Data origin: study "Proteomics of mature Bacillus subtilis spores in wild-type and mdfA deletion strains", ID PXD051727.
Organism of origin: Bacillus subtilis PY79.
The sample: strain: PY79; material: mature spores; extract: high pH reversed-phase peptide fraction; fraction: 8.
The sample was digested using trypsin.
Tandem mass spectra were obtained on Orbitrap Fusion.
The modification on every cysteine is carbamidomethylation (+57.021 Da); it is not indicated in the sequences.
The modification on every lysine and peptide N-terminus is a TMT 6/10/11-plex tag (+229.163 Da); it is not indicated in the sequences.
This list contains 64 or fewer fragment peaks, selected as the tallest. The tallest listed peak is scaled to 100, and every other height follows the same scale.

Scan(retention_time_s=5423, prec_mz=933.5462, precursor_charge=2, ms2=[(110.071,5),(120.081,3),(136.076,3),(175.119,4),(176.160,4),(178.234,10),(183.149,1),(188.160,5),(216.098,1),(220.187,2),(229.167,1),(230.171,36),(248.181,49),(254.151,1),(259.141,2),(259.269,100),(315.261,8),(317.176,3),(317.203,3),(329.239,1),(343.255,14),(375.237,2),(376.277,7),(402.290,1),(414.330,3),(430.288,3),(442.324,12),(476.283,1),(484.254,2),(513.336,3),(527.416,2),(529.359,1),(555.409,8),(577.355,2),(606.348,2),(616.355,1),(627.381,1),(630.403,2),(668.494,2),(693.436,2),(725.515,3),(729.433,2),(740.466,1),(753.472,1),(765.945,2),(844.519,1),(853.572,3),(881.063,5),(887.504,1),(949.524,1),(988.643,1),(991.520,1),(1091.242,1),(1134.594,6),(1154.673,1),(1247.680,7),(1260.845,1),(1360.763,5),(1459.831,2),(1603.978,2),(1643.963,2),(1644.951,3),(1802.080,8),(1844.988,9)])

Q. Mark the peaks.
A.
175.119: y1+
375.237: y3+
476.283: y4+
343.255: b1+
442.324: b2+
555.409: b3+
668.494: b4+
725.515: b5+
853.572: b7+
259.141: y2-NH3+
729.433: y7-CH4SO+
1134.594: y12-CH4SO+
1247.680: y13-CH4SO+
1360.763: y14-CH4SO+
1459.831: y15-CH4SO+
315.261: a1+
414.330: a2+
527.416: a3+
136.076: imm(Y)
230.171: intact tag

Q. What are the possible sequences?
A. IVILGAGYGGLM(+15.99)TVTR (90%)